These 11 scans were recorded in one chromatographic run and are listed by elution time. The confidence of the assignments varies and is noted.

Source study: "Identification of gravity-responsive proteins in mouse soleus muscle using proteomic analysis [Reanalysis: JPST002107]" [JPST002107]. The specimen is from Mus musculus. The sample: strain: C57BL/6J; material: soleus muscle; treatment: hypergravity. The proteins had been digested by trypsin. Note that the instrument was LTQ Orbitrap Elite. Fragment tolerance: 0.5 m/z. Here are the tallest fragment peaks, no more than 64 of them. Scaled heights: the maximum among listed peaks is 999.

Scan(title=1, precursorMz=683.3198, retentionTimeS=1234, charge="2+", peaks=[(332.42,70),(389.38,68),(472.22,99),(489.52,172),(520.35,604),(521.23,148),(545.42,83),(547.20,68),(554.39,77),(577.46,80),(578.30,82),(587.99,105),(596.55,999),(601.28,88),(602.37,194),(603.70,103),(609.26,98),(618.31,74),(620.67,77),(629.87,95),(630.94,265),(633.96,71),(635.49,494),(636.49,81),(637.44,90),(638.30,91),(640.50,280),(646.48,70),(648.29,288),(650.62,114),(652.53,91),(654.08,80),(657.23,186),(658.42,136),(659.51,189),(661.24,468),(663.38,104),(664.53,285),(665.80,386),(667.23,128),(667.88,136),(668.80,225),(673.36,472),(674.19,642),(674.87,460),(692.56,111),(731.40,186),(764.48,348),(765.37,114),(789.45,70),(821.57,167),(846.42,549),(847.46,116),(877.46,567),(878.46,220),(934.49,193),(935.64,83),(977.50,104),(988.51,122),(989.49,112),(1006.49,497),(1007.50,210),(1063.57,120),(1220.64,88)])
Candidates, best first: {"SSK[Carbamidomethyl]ELEDMNQK": 0.60, "[Carbamidomethyl]-SSKELEDMNQK": 0.05, "SSKE[Carbamidomethyl]LEDMNQK": 0.05}
Ion assignments for the leading candidate: 596.55: y(9)²⁺ | 674.19: precursor-H2O²⁺ | 520.35: y(4) | 877.46: y(7) | 846.42: b(7) | 1006.49: y(8) | 635.49: y(5) | 764.48: y(6) | 878.46: y(7)+i | 1007.50: y(8)+i | 602.37: b(5) | 731.40: b(6) | 521.23: y(4)+i | 988.51: y(8)-H2O | 847.46: b(7)+i | 765.37: y(6)+i | 977.50: b(8) | 472.22: b(4)-NH3 | 636.49: y(5)+i | 618.31: y(5)-NH3 | 332.42: a(3) | 389.38: y(3)

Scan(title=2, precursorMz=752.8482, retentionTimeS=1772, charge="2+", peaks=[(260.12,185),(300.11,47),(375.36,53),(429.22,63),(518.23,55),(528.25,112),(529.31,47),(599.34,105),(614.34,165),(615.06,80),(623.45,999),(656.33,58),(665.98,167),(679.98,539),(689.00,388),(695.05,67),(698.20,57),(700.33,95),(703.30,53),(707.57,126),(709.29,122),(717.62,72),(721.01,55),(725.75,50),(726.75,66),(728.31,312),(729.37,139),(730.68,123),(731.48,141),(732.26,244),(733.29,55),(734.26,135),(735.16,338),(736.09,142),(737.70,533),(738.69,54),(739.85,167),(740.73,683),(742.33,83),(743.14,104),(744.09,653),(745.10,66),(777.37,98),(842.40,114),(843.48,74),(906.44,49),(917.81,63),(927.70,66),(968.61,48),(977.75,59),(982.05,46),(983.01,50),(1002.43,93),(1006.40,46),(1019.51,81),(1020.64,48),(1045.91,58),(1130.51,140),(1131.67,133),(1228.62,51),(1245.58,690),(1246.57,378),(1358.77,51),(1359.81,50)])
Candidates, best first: {"C[Pyro-carbamidomethyl]REVAENC[Carbamidomethyl]KDIK": 0.75}
Ion assignments: 623.45: b(10)²⁺ | 1245.58: b(10) | 744.09: precursor-H2O²⁺ | 679.98: b(11)²⁺ | 1246.57: b(10)+i | 728.31: b(6) | 260.12: y(2) | 1130.51: b(9) | 729.37: b(6)+i | 842.40: b(7) | 528.25: b(4) | 599.34: b(5) | 777.37: y(6) | 700.33: a(6) | 1002.43: b(8) | 843.48: b(7)+i | 429.22: b(3) | 375.36: y(3) | 1228.62: b(10)-NH3 | 906.44: y(7) | 529.31: b(4)+i | 300.11: b(2)

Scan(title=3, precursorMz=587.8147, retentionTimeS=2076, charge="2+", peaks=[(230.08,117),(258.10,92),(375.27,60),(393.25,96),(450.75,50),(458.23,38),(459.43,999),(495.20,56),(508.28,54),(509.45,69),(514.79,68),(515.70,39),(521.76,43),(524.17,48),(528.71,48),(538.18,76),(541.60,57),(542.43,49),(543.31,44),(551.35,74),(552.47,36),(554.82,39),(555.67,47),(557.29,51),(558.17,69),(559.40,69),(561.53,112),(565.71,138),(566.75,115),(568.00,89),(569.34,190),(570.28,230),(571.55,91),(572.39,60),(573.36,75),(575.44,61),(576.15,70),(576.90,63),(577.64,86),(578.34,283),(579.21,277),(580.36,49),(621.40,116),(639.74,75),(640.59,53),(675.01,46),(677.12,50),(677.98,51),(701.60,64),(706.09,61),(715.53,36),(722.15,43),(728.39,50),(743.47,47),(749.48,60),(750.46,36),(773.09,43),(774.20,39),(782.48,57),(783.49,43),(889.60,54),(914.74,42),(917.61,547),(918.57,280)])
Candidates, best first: {"AE[Carbamidomethyl]PAKIDAFR": 0.50, "[Carbamidomethyl]-AEPAKIDAFR": 0.25}
Ion assignments for the leading candidate: 459.43: y(8)²⁺ | 917.61: y(8) | 918.57: y(8)+i | 230.08: a(2) | 621.40: y(5) | 393.25: y(3) | 258.10: b(2) | 749.48: y(6) | 782.48: b(7) | 508.28: y(4) | 750.46: y(6)+i

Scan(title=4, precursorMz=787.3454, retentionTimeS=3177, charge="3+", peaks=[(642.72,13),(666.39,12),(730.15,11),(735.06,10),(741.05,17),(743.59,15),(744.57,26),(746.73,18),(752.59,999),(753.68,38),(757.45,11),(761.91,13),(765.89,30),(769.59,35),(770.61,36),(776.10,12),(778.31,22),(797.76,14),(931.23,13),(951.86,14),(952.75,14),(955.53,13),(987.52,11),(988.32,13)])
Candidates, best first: none found

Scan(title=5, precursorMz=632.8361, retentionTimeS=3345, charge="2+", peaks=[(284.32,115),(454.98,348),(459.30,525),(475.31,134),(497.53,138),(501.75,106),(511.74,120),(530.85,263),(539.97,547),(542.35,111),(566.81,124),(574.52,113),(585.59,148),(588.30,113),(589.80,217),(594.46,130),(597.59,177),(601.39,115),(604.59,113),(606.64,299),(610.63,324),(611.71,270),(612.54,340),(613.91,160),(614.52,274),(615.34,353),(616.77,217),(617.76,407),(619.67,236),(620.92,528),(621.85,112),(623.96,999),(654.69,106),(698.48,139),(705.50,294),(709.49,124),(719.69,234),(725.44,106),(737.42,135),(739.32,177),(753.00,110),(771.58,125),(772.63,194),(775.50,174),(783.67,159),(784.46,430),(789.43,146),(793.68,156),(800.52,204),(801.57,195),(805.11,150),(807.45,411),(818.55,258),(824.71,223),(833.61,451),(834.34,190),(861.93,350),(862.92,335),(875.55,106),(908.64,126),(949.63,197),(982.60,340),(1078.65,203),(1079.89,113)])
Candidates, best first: {"SVEMLKEM[Carbamidomethyl]IK": 0.50, "SVEMLK[Carbamidomethyl]EMIK": 0.10, "SVEMLKE[Carbamidomethyl]MIK": 0.10}
Ion assignments for the leading candidate: 623.96: precursor-H2O²⁺ | 539.97: y(8)²⁺ | 705.50: y(5) | 818.55: y(6) | 800.52: y(6)-H2O or b(7)-NH3 | 1078.65: y(8) | 949.63: y(7) | 475.31: y(7)²⁺ | 542.35: b(5)-H2O

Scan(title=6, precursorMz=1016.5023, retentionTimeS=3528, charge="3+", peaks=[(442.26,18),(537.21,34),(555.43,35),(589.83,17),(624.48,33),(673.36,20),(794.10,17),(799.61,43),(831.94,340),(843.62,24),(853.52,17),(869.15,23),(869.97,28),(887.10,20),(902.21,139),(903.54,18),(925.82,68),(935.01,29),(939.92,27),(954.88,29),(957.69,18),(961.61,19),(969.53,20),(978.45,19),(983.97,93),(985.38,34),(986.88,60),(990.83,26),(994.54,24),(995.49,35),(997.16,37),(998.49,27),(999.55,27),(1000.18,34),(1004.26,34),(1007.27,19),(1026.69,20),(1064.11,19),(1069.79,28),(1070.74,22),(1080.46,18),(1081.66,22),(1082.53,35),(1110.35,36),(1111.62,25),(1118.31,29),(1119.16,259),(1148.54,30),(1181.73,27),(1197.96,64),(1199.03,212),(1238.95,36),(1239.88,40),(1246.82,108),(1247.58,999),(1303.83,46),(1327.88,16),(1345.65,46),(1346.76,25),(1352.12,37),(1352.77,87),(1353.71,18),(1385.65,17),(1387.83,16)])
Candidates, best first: unassigned

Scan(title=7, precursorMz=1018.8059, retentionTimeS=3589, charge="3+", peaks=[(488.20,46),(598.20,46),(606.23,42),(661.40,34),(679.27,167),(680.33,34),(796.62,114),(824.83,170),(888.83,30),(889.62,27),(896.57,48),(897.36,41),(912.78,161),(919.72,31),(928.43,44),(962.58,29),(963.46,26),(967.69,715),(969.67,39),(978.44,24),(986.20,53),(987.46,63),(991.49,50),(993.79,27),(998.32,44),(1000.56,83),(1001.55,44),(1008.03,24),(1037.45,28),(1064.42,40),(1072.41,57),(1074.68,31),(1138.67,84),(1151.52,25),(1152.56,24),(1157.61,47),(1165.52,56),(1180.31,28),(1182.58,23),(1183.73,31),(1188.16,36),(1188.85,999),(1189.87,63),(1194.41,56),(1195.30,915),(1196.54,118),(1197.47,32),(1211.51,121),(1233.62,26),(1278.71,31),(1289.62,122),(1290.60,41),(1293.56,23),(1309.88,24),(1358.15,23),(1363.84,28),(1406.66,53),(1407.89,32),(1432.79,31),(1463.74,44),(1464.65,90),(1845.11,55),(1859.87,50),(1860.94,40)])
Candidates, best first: {"GLP[Oxidation]GPP[Oxidation]GAP[Oxidation]GPQGFQGPP[Oxidation]GEPGEPGGSGPMGPR": 0.35}
Ion assignments: 1188.85: y(25)²⁺ | 1195.30: y(13) | 824.83: y(18)²⁺ | 679.27: b(8) | 796.62: y(17)²⁺ | 1406.66: b(15) | 1859.87: b(20) | 928.43: b(11)-H2O | 1463.74: b(16) | 1860.94: b(20)+i | 680.33: b(8)+i | 661.40: b(8)-H2O | 1074.68: b(12) | 1278.71: b(14) | 888.83: y(19)²⁺ | 962.58: y(20)²⁺

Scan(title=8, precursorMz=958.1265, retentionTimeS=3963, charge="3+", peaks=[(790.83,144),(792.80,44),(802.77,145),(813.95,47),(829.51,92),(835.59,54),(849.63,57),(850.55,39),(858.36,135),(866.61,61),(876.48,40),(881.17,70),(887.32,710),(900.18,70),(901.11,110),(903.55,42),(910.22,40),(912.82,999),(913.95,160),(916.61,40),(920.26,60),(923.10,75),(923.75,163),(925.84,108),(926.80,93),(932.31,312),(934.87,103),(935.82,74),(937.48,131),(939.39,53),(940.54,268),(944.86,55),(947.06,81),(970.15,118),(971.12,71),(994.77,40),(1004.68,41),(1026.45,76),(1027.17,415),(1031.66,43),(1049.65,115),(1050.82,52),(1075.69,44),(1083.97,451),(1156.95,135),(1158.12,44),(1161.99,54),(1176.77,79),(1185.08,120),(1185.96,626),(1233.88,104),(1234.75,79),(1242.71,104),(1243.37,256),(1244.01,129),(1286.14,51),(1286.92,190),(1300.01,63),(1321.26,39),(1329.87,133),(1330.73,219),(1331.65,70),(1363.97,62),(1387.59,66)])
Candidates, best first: {"VDSSNGFLIDGYPREVKQ[Deamidated]GEEFEQK": 0.45, "VDSSNGFLIDGYPREVKQGEEFEQ[Deamidated]K": 0.10, "VDSSN[Deamidated]GFLIDGYPREVKQGEEFEQK": 0.10}
Ion assignments for the leading candidate: 912.82: y(15)²⁺ | 1185.96: y(20)²⁺ | 1083.97: y(18)²⁺ | 1027.17: y(17)²⁺ | 802.77: y(13)²⁺ | 790.83: y(20)³⁺ | 1156.95: y(19)²⁺ | 1329.87: y(23)²⁺ | 1242.71: y(21)²⁺ | 1286.14: y(22)²⁺

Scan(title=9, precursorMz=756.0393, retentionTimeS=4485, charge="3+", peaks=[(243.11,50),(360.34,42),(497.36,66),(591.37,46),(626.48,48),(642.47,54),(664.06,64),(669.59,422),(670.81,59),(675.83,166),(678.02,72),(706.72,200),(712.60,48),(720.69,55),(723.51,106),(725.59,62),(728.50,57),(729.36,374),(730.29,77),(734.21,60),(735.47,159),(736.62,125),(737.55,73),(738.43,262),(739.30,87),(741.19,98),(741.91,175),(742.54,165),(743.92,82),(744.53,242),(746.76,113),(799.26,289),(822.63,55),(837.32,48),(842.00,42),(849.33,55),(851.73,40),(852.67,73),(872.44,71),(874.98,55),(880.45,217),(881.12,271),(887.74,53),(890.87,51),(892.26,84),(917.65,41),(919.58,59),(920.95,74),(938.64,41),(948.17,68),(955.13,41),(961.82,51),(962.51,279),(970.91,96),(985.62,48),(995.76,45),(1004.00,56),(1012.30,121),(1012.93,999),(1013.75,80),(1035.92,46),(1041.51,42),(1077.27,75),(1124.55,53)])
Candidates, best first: {"LETYYNATEPVISFYDK[Carbamidomethyl]R": 0.55, "LETYYNATEPVISFYD[Carbamidomethyl]KR": 0.10}
Ion assignments for the leading candidate: 1012.93: y(16)²⁺ | 669.59: y(16)-H2O³⁺ | 799.26: y(13)²⁺ | 880.45: y(14)²⁺ | 706.72: y(11)²⁺ | 1077.27: y(17)²⁺ | 872.44: y(6) | 243.11: b(2) | 837.32: b(7)-H2O | 985.62: y(7) | 591.37: y(9)²⁺ | 360.34: y(2)

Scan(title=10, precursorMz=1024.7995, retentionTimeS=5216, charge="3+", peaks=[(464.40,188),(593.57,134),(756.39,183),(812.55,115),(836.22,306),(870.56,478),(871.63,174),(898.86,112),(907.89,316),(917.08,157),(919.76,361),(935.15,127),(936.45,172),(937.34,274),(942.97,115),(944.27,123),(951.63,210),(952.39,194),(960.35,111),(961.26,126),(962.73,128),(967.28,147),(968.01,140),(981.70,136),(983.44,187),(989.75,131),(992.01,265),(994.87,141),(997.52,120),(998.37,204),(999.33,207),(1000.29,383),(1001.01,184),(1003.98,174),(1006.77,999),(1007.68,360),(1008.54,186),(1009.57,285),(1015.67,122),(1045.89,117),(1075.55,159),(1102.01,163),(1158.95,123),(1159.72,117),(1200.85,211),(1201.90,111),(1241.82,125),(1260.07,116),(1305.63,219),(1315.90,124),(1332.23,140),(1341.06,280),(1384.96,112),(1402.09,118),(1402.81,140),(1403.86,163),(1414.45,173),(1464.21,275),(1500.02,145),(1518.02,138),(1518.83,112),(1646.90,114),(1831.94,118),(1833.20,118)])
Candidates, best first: {"M[Oxidation]KEEEVEALLAGQEDSN[Ammonia-loss]GC[Carbamidomethyl]INYEAFVK": 0.35, "M[Oxidation]KEEEVEALLAGQ[Ammonia-loss]EDSNGC[Carbamidomethyl]INYEAFVK": 0.35}
Ion assignments for the leading candidate: 870.56: y(7) | 836.22: b(15)-H2O²⁺ | 1341.06: b(24)²⁺ | 937.34: b(17)²⁺ | 1200.85: y(10) | 464.40: y(4) | 983.44: y(8) | 756.39: y(6) | 871.63: y(7)+i | 1414.45: b(25)²⁺ | 1102.01: b(20)²⁺ | 1075.55: b(9) | 593.57: y(5) | 1158.95: b(21)²⁺ | 1045.89: b(19)²⁺ | 942.97: y(17)²⁺ | 1384.96: y(12) | 1201.90: y(10)+i

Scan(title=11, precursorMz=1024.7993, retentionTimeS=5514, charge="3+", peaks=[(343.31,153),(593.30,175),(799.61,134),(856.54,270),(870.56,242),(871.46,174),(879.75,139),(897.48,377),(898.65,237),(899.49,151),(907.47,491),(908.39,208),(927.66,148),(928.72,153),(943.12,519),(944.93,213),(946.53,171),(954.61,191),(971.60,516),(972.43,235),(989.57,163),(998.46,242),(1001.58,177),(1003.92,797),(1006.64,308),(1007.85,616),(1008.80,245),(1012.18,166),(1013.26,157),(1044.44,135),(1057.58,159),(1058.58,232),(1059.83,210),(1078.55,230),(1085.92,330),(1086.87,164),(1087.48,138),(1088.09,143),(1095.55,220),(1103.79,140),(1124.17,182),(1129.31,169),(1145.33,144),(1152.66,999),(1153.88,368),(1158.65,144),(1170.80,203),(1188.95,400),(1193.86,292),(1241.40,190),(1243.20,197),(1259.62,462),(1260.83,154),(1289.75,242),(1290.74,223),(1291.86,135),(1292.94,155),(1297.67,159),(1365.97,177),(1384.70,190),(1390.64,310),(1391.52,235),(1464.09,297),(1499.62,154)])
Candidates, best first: {"LTEDEVEKLMAGQEDSN[Ammonia-loss]GC[Carbamidomethyl]INYEAFVK": 0.55, "LTEDEVEKLMAGQEDSNGC[Carbamidomethyl]IN[Ammonia-loss]YEAFVK": 0.10, "LTEDEVEKLMAGQ[Ammonia-loss]EDSNGC[Carbamidomethyl]INYEAFVK": 0.05}
Ion assignments for the leading candidate: 943.12: y(17)²⁺ | 907.47: y(16)²⁺ | 1259.62: b(11) | 1464.09: b(26)²⁺ | 1193.86: y(21)²⁺ | 870.56: y(7) | 1243.20: y(22)²⁺ | 1384.70: y(12) | 593.30: y(5) | 871.46: y(7)+i | 1129.31: y(20)²⁺ | 1057.58: b(9) | 1297.67: y(11) | 1499.62: y(13)